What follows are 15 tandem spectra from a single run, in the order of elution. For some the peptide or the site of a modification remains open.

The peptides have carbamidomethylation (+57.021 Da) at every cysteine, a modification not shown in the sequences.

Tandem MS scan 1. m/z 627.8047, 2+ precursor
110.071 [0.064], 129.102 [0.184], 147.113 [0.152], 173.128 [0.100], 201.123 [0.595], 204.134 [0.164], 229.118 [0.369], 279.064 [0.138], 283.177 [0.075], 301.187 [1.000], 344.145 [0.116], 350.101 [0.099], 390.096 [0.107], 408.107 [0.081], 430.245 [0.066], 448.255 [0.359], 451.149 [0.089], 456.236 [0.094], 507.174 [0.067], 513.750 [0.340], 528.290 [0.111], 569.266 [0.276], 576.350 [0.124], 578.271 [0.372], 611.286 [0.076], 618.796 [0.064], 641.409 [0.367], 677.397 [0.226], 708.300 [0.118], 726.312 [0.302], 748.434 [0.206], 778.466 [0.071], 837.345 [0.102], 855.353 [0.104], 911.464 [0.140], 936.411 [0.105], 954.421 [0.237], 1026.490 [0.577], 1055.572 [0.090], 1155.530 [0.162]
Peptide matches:
- VEDM[Dioxidation]ATKFPGK (strong, 90%)
Modifications: dioxidation on M4 | Chemical formula: C54H87N13O19S | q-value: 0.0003 | Observed mass: 1253.595 Da
Peak annotations:
- y(1) +K, 147.113
- y(2) +G, 204.134
- y(3) +P, 301.187
- y(4) +F, 448.255
- y(5) +K, 576.350
- y(6) +T, 677.397
- y(7) +A, 748.434
- y(8) +M[Dioxidation], 911.464
- y(8)^2, 456.236
- y(9) +D, 1026.490
- y(9)^2, 513.750
- y(10) +E, 1155.530
- y(10)^2, 578.271
- b(2) +VE, 229.118
- b(3) +D, 344.145
- b(4) +M[Dioxidation], 507.174
- b(8), 954.421
- y(1)-18, 129.102
- y(3)-18, 283.177
- y(4)-18, 430.245
- y(10)-18^2, 569.266
- b(8)-18, 936.411
- a(2), 201.123
- p-18^2, 618.796
- internal-DM[Dioxidation], 279.064
- internal-DM[Dioxidation]A, 350.101
- internal-EDM[Dioxidation]-18, 390.096
- internal-EDM[Dioxidation], 408.107
- internal-DM[Dioxidation]AT, 451.149

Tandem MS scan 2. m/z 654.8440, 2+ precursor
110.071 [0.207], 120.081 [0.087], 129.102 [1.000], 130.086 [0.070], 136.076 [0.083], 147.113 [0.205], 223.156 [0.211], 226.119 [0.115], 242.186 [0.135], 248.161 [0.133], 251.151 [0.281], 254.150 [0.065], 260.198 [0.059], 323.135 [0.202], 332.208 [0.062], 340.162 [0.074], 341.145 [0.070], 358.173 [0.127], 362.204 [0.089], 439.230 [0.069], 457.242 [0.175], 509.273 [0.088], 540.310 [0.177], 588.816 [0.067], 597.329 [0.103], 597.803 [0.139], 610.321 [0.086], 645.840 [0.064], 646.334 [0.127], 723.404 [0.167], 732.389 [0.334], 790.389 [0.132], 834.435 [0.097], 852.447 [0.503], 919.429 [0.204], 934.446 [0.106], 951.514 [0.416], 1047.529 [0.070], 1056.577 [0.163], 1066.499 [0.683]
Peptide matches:
- N[Deamidated]NKVELTFNTK (strong, 95%)
Modifications: deamidation on N1 | Chemical formula: C57H93N15O20 | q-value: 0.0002 | Protein: Membrane protein insertase YidC (yidC, A0A2D3L8E2) | Position in protein: 88-98 | Organism: Prevotella intermedia | Observed mass: 1307.673 Da
Peak annotations:
- y(1) +K, 147.113
- y(2) +T, 248.161
- y(3) +N, 362.204
- y(4) +F, 509.273
- y(5) +T, 610.321
- y(6) +L, 723.404
- y(7) +E, 852.447
- y(8) +V, 951.514
- y(9)^2 +K, 540.310
- y(10)^2 +N, 597.329
- b(3) +N[Deamidated]NK, 358.173
- b(4) +V, 457.242
- y(1)-18, 129.102
- y(1)-17, 130.086
- y(7)-18, 834.435
- y(10)-17^2, 588.816
- b(3)-18, 340.162
- b(3)-17, 341.145
- b(4)-18, 439.230
- p-18^2, 645.840
- p-17^2, 646.334
- imm(F), 120.081

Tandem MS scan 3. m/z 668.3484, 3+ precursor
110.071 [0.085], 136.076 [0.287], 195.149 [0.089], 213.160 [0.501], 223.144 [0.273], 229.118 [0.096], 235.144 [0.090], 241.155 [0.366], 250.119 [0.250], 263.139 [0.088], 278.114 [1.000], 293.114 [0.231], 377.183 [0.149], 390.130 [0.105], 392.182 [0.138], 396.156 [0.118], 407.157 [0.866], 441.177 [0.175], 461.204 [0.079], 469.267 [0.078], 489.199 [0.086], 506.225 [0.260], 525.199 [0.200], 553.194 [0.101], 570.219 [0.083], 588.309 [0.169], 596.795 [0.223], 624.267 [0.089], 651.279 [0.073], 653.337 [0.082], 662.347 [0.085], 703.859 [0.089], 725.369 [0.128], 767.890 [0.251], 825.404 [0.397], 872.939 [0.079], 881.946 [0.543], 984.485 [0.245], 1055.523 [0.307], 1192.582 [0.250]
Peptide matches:
- [Delta:H(2)C(2)]-LTLDGATIHATSAHGLENR (moderate, 75%)
Observed mass: 2002.023 Da
Peak annotations:
- y(5), 588.309
- y(6) +H, 725.369
- y(9) +TSA, 984.485
- y(10) +A, 1055.523
- y(11) +H, 1192.582
- y(11)^2, 596.795
- y(12)^2 +I, 653.337
- y(13)^2 +T, 703.859
- y(15)^2 +GA, 767.890
- y(16)^2 +D, 825.404
- y(17)^2 +L, 881.946
- b(2) +[Delta:H(2)C(2)]-LT, 241.155
- b(4) +LD, 469.267
- y(17)-18^2, 872.939
- b(2)-18, 223.144
- a(2), 213.160
- p-18^3, 662.347
- internal-LD, 229.118
- imm(H), 110.071

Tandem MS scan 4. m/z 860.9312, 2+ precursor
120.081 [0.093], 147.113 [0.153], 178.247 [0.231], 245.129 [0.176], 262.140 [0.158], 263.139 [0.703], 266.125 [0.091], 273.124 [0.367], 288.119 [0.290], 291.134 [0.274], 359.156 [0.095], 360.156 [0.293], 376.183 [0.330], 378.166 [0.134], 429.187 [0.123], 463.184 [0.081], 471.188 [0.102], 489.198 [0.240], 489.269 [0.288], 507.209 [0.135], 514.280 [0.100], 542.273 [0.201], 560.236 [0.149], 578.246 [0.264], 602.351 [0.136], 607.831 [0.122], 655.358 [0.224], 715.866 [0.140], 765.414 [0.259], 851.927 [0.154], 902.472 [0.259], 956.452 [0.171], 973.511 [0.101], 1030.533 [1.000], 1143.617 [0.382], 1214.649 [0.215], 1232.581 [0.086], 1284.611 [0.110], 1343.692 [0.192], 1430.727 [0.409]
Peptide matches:
- [Acetyl]-TFSEAIGAHYIINDK (moderate, 80%)
Observed mass: 1719.848 Da
Peak annotations:
- y(1) +K, 147.113
- y(2) +D, 262.140
- y(3) +N, 376.183
- y(4) +I, 489.269
- y(5) +I, 602.351
- y(6) +Y, 765.414
- y(7) +H, 902.472
- y(8) +A, 973.511
- y(9) +G, 1030.533
- y(10) +I, 1143.617
- y(11) +A, 1214.649
- y(11)^2, 607.831
- y(12) +E, 1343.692
- y(13) +S, 1430.727
- y(13)^2, 715.866
- b(2) +[Acetyl]-TF, 291.134
- b(3) +S, 378.166
- b(4) +E, 507.209
- b(5) +A, 578.246
- b(9), 956.452
- y(3)-17, 359.156
- b(2)-18, 273.124
- b(3)-18, 360.156
- b(4)-18, 489.198
- b(5)-18, 560.236
- a(2), 263.139
- p-18^2, 851.927
- internal-GAH, 266.125
- internal-SEA, 288.119
- internal-GAHY, 429.187
- imm(F), 120.081

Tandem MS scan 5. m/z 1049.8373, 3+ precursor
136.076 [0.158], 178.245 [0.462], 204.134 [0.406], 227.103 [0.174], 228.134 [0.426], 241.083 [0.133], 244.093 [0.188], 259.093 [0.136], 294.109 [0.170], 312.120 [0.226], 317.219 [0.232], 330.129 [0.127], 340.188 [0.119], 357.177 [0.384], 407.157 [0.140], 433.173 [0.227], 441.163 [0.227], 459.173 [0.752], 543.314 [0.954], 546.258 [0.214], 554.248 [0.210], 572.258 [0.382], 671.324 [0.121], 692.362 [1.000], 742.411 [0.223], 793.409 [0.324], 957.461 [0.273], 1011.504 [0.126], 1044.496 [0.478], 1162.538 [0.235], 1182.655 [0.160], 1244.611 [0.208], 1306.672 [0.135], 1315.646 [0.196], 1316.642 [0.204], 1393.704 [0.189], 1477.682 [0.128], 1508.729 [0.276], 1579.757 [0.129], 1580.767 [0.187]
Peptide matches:
- [Acetyl]-ESAEIVGDNYDKIEQVATVSANNDPEIGK (weak, 40%)
Observed mass: 3146.490 Da
Peak annotations:
- y(2) +GK, 204.134
- y(3) +I, 317.219
- y(5) +PE, 543.314
- y(9), 957.461
- y(10) +S, 1044.496
- y(12) +TV, 1244.611
- y(13) +A, 1315.646
- b(2) +[Acetyl]-ES, 259.093
- b(3) +A, 330.129
- b(4) +E, 459.173
- b(5) +I, 572.258
- b(6) +V, 671.324
- b(2)-18, 241.083
- b(3)-18, 312.120
- b(4)-18, 441.163
- b(5)-18, 554.248
- internal-PE, 227.103
- internal-QV, 228.134
- internal-PEI, 340.188
- internal-EQV, 357.177
- imm(Y), 136.076
- y(13) iso1, 1316.642

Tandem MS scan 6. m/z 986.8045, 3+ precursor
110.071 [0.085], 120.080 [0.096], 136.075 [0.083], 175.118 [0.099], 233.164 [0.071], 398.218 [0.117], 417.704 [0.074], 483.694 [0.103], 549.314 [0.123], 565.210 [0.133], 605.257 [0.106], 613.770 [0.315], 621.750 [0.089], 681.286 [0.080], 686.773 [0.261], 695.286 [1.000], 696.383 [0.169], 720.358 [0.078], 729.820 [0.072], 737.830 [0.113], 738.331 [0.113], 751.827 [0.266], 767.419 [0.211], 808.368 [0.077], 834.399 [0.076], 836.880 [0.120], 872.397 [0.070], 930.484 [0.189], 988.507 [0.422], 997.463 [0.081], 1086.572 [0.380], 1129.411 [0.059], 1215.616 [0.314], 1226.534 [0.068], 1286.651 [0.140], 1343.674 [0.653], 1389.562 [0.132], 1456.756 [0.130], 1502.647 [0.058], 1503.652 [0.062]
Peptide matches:
- FLHANHNYNDM[Dioxidation]LLGAEVGYAFFINR (strong, 90%)
Modifications: dioxidation on M11 | Chemical formula: C135H192N36O38S | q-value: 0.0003 | Observed mass: 2957.392 Da
Peak annotations:
- y(1) +R, 175.118
- y(4) +FIN, 549.314
- y(5) +F, 696.383
- y(6) +A, 767.419
- y(7) +Y, 930.484
- y(9) +VG, 1086.572
- y(10) +E, 1215.616
- y(11) +A, 1286.651
- y(12) +G, 1343.674
- y(13) +L, 1456.756
- b(3) +FLH, 398.218
- b(6) +ANH, 720.358
- b(7) +N, 834.399
- b(7)^2, 417.704
- b(8) +Y, 997.463
- b(10) +ND, 1226.534
- b(10)^2, 613.770
- b(11) +M[Dioxidation], 1389.562
- b(11)^2, 695.286
- b(12) +L, 1502.647
- b(12)^2, 751.827
- b(13)^2 +L, 808.368
- b(14)^2 +G, 836.880
- b(15)^2 +A, 872.397
- b(10)-17^2, 605.257
- b(11)-17^2, 686.773
- a(2), 233.164
- imm(H), 110.071
- imm(F), 120.080
- imm(Y), 136.075
- b(12) iso1, 1503.652

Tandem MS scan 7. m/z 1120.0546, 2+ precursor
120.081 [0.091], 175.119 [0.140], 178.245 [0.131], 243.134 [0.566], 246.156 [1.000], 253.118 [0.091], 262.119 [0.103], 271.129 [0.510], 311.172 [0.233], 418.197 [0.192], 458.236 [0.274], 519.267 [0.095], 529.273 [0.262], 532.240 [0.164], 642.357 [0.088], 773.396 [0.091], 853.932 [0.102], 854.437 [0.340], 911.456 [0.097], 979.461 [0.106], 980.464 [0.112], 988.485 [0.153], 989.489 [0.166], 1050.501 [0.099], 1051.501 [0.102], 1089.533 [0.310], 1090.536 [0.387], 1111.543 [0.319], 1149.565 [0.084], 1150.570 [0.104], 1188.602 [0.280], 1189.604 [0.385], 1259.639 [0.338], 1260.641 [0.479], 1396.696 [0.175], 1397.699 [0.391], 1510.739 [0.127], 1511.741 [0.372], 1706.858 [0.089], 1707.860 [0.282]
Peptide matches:
- [Carbamyl]-DIFNPVNHAVTSQMIAPDAR (very weak, 30%)
Observed mass: 2238.095 Da
Peak annotations:
- y(1) +R, 175.119
- y(2) +A, 246.156
- y(4) +PD, 458.236
- y(5) +A, 529.273
- y(6) +I, 642.357
- y(7) +M, 773.396
- y(9) +SQ, 988.485
- y(10) +T, 1089.533
- y(11) +V, 1188.602
- y(12) +A, 1259.639
- y(13) +H, 1396.696
- y(14) +N, 1510.739
- y(16) +PV, 1706.858
- y(16)^2, 853.932
- b(8), 980.464
- b(9) +A, 1051.501
- b(10) +V, 1150.570
- p-17^2, 1111.543
- internal-FN, 262.119
- internal-NPV, 311.172
- internal-PVNHA, 519.267
- imm(F), 120.081
- y(9) iso1, 989.489
- y(10) iso1, 1090.536
- y(11) iso1, 1189.604
- y(12) iso1, 1260.641

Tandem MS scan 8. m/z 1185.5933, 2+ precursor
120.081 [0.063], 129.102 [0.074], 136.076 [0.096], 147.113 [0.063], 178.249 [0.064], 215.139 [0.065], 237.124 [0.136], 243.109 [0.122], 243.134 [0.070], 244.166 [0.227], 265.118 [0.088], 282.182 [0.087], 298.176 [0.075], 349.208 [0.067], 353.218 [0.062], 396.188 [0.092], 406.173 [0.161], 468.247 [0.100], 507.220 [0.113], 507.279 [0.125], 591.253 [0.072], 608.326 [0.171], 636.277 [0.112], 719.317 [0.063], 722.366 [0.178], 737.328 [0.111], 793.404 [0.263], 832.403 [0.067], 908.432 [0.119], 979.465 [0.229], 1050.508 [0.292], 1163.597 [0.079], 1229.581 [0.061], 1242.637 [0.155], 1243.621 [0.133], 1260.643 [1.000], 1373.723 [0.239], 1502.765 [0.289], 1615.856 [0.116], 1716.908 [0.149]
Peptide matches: no reliable match
Observed mass: 2369.172 Da

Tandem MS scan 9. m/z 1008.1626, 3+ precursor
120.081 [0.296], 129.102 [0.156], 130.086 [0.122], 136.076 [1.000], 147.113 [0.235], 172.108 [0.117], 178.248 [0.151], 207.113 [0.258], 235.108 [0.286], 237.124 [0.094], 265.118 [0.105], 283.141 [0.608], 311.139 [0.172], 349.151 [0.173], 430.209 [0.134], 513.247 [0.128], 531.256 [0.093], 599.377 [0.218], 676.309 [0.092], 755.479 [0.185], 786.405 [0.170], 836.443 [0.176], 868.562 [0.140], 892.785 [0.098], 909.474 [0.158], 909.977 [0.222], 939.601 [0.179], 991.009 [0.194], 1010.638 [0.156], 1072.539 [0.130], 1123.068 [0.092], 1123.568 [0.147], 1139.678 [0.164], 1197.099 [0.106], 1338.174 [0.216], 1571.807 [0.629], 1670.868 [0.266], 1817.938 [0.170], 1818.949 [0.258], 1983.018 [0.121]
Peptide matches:
- YANPGQFTYYFVGN[Ammonia-loss]YDEAALRPLIEK (moderate, 70%)
Observed mass: 3021.466 Da
Peak annotations:
- y(1) +K, 147.113
- y(5), 599.377
- y(6) +R, 755.479
- y(7) +L, 868.562
- y(8) +A, 939.601
- y(9) +A, 1010.638
- y(10) +E, 1139.678
- y(14), 1571.807
- y(14)^2, 786.405
- y(15) +V, 1670.868
- y(16) +F, 1817.938
- y(16)^2, 909.474
- y(17)^2 +Y, 991.009
- y(18)^2 +Y, 1072.539
- y(19)^2 +T, 1123.068
- b(2) +YA, 235.108
- b(3) +N, 349.151
- y(1)-18, 129.102
- y(1)-17, 130.086
- a(2), 207.113
- internal-TY-28, 237.124
- internal-TY, 265.118
- internal-ANP, 283.141
- internal-YF, 311.139
- internal-PGQF, 430.209
- internal-PGQFT, 531.256
- imm(F), 120.081
- imm(Y), 136.076
- y(16)^2 iso1, 909.977
- y(19)^2 iso1, 1123.568
- y(16) iso1, 1818.949

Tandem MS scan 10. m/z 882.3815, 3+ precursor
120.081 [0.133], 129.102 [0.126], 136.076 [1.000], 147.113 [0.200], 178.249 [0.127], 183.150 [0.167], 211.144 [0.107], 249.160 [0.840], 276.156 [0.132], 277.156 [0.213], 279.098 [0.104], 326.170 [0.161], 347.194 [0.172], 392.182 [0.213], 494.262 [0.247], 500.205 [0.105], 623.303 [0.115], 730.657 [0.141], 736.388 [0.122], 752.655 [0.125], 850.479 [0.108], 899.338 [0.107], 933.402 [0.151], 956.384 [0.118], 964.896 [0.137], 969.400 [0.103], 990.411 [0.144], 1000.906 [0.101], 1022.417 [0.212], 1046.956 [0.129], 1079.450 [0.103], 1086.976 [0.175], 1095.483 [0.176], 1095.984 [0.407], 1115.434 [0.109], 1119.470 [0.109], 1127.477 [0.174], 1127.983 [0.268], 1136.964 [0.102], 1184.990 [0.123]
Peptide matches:
- LYDPLDTENYM[Oxidation]ASNDLLEFAEK with a calcium ion in place of two protons (+37.947 Da) (unlocalised) (weak, 40%)
Observed mass: 2644.123 Da
Peak annotations:
- y(1) +K, 147.113
- y(2) +E, 276.156
- y(3) +A, 347.194
- y(4) +F, 494.262
- y(5) +E, 623.303
- y(6) +L, 736.388
- y(16)^2, 964.896
- y(17)^2 +D, 1022.417
- y(19)^2 +PL, 1127.477
- y(20)^2 +D, 1184.990
- b(2) +LY, 277.156
- b(3) +D, 392.182
- y(1)-18, 129.102
- y(16)-17^2, 956.384
- y(17)-64^2, 990.411
- y(19)-64^2, 1095.483
- a(2), 249.160
- internal-PL-28, 183.150
- internal-PL, 211.144
- internal-YD, 279.098
- internal-DPL, 326.170
- imm(F), 120.081
- imm(Y), 136.076
- y(19)-64^2 iso1, 1095.984
- y(19)^2 iso1, 1127.983

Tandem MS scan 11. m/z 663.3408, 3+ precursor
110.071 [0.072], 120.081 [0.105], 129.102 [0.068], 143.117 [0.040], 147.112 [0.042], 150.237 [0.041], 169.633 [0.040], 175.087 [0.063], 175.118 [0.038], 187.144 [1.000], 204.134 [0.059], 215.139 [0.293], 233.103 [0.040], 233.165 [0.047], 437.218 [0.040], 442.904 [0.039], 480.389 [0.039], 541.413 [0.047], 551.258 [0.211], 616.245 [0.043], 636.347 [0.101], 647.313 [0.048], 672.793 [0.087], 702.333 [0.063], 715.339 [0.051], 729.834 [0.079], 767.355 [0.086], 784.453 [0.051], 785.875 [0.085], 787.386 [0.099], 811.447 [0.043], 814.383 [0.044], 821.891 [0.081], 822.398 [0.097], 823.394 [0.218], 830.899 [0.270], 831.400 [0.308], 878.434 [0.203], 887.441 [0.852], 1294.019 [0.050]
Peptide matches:
- TILSGIAAFYEPEQLIGK with a calcium ion in place of two protons (+37.947 Da); the site is not settled (weak, 40%)
Observed mass: 1987.001 Da
Peak annotations:
- y(1) +K, 147.112
- y(2) +G, 204.134
- y(7), 822.398
- y(12)^2, 702.333
- y(14)^2 +GI, 787.386
- y(15)^2 +S, 830.899
- y(16)^2 +L, 887.441
- b(2) +TI, 215.139
- y(1)-18, 129.102
- y(15)-18^2, 821.891
- y(16)-18^2, 878.434
- a(2), 187.144
- imm(F), 120.081
- y(15)^2 iso1, 831.400

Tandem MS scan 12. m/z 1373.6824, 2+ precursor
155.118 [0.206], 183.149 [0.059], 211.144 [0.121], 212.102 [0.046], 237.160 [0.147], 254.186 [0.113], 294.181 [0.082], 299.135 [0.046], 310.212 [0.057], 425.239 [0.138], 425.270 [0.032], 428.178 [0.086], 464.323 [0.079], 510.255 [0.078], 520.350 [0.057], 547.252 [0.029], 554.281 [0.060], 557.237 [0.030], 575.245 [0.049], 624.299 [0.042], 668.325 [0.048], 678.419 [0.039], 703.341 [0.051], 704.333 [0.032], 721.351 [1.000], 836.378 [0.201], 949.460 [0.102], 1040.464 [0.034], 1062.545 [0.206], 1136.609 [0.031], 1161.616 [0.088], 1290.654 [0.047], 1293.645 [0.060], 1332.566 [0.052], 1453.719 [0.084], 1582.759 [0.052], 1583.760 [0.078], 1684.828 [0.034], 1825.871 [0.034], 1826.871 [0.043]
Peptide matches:
- [Delta:H(2)C(2)]-VKPLVDENGWEYEVLLDPNSEFK (strong, 85%)
Modifications: an acetaldehyde adduct on the N-terminus | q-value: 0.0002 | Observed mass: 2745.350 Da
Peak annotations:
- y(2) +FK, 294.181
- y(4) +SE, 510.255
- y(5) +N, 624.299
- y(6) +P, 721.351
- y(7) +D, 836.378
- y(8) +L, 949.460
- y(9) +L, 1062.545
- y(10) +V, 1161.616
- y(11) +E, 1290.654
- y(12) +Y, 1453.719
- y(13) +E, 1582.759
- y(15) +GW, 1825.871
- b(2) +[Delta:H(2)C(2)]-VK, 254.186
- b(4) +PL, 464.323
- b(6) +VD, 678.419
- b(11), 1293.645
- b(14) +YEV, 1684.828
- y(6)-18, 703.341
- b(2)-17, 237.160
- internal-PL-28, 183.149
- internal-PL, 211.144
- internal-PN, 212.102
- internal-PNS, 299.135
- internal-PLV, 310.212
- internal-PLVD, 425.239
- internal-PNSE, 428.178
- internal-PLVDE, 554.281
- internal-PNSEF, 575.245
- internal-PLVDEN, 668.325
- y(13) iso1, 1583.760
- y(15) iso1, 1826.871

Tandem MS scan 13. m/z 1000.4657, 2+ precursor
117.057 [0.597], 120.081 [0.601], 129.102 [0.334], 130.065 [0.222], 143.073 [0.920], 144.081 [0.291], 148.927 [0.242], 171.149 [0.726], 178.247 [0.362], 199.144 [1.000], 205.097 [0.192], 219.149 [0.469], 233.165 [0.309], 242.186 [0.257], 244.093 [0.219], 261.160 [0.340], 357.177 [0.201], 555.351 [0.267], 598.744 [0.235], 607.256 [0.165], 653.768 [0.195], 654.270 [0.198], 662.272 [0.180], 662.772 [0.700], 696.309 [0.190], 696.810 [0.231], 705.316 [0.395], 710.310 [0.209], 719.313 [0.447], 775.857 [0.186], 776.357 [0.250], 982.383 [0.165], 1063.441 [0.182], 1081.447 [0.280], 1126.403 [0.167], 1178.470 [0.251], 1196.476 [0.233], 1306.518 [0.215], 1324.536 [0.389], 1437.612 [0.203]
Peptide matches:
- VVIKDEEDVDQILFVW and an iron(III) ion in place of three protons (+52.911 Da), position not fixed by the fragments (weak, 40%)
Observed mass: 1998.917 Da
Peak annotations:
- y(1) +W, 205.097
- b(2) +VV, 199.144
- b(5) +IKD, 555.351
- b(11)^2, 662.272
- b(11)-17, 1306.518
- b(12)-17^2, 710.310
- a(2), 171.149
- imm(F), 120.081

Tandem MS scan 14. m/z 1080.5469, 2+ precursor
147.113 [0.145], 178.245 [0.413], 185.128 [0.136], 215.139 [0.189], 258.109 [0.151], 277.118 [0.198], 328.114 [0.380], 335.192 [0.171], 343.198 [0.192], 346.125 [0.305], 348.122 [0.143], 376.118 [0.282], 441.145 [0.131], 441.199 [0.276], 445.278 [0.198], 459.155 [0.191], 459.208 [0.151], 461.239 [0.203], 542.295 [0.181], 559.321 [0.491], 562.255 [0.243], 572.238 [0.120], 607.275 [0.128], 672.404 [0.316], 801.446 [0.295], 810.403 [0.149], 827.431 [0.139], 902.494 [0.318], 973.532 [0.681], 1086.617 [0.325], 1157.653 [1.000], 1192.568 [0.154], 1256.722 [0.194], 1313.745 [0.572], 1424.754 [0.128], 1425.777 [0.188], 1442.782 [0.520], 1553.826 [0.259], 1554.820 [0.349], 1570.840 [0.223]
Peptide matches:
- MN[Deamidated]ETLQEGVALATEINNALK (very strong, 98%)
Modifications: deamidation on N2 | Chemical formula: C91H154N24O34S | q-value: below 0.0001 | Protein: Triosephosphate isomerase (tpiA, A0A2M8TS90) | Position in protein: 465-484 | Organism: Prevotella intermedia | Observed mass: 2159.079 Da
Peak annotations:
- y(1) +K, 147.113
- y(4) +NAL, 445.278
- y(5) +N, 559.321
- y(6) +I, 672.404
- y(7) +E, 801.446
- y(8) +T, 902.494
- y(9) +A, 973.532
- y(10) +L, 1086.617
- y(11) +A, 1157.653
- y(12) +V, 1256.722
- y(13) +G, 1313.745
- y(14) +E, 1442.782
- y(15) +Q, 1570.840
- b(3) +MN[Deamidated]E, 376.118
- y(5)-17, 542.295
- y(15)-17, 1553.826
- b(4)-18, 459.155
- b(5)-18, 572.238
- a(3), 348.122
- internal-AL, 185.128
- internal-TL, 215.139
- internal-QE, 258.109
- internal-N[Deamidated]ET-18, 328.114
- internal-TLQ, 343.198
- internal-N[Deamidated]ET, 346.125
- internal-N[Deamidated]ETL, 459.208
- y(15)-17 iso1, 1554.820

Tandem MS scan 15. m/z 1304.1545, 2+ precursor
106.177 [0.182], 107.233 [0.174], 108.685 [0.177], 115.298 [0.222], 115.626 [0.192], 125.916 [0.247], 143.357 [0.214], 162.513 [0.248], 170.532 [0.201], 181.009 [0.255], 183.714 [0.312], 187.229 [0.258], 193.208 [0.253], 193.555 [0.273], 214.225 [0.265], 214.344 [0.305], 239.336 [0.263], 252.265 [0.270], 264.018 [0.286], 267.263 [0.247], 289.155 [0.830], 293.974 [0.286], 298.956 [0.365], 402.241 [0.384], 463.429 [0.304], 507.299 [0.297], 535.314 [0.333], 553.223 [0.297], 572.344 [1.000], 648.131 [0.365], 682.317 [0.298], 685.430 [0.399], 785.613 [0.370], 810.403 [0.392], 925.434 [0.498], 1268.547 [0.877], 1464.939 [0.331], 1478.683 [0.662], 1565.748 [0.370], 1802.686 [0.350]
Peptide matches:
- [Acetyl]-VFILGIGSTAGAPIPMDDGSYLQDK (weak, 40%)
Observed mass: 2606.294 Da
Peak annotations:
- y(7), 810.403
- y(8) +D, 925.434
- y(11) +PMD, 1268.547
- y(13) +PI, 1478.683
- b(2) +[Acetyl]-VF, 289.155
- b(3) +I, 402.241
- b(5) +LG, 572.344
- b(6) +I, 685.430
- y(12)-18^2, 682.317

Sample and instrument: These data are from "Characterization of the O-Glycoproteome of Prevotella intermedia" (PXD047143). Sample species: Prevotella intermedia ATCC 25611 = DSM 20706. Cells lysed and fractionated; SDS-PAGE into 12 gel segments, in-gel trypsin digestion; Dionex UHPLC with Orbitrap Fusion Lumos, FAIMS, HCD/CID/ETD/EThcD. Experimental condition: strain: ATCC 25611. Proteolysis: trypsin. Data acquired on Orbitrap Fusion Lumos.